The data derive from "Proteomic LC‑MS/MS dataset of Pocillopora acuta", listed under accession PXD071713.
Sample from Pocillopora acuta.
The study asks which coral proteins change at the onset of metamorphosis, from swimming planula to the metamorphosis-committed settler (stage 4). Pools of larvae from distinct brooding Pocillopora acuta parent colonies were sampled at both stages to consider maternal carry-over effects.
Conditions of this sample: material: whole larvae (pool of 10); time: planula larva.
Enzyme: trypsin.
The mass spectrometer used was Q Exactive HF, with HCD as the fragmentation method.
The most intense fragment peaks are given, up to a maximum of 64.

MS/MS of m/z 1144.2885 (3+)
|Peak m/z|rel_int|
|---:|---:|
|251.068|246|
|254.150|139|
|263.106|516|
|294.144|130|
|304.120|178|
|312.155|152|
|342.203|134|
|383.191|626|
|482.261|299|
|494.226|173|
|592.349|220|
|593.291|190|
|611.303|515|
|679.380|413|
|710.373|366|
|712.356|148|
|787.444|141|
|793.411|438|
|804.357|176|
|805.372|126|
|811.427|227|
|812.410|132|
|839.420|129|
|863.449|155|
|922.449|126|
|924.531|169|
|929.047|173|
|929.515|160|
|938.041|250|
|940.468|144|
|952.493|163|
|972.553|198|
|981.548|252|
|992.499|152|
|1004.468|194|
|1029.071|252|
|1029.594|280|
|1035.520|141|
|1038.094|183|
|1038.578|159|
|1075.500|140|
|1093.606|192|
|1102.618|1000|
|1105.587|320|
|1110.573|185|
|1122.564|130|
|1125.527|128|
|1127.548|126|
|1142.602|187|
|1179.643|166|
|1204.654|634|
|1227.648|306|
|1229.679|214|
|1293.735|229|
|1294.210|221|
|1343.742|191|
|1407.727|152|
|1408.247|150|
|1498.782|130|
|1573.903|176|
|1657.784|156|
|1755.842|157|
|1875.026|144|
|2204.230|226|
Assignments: y12 (1227.648); b3 (342.203); b5 (592.349); b6 (679.380); b8 (863.449); b9 (992.499); b10 (1105.587); b11 (1204.654); b14 (1573.903); b14++ (787.444); b17 (1875.026); b17++ (938.041); b18++ (981.548); b19++ (1038.094); b20 (2204.230); b20++ (1102.618); b22++ (1179.643); b17-NH3++ (929.515); b18-H2O++ (972.553); b19-H2O++ (1029.071); b19-NH3++ (1029.594); b20-H2O++ (1093.606); int. PGV (254.150); int. EPGV (383.191); int. PGVEV (482.261); int. PGVEVE (611.303)
Peptide: LIDLHSPSEIVKQITSISIEPGVEVEVTIADV
P(correct): 0.90
Chemical formula: C153H256N36O52; Error: -1.7 ppm; Explained intensity: 52%; Backbone bonds with an ion: 13 of 31; Source protein: Small ribosomal subunit protein uS10 (pdam_00006612, A0A3M6T8Q2); Location: 88-119; Precursor neutral mass: 3429.844 Da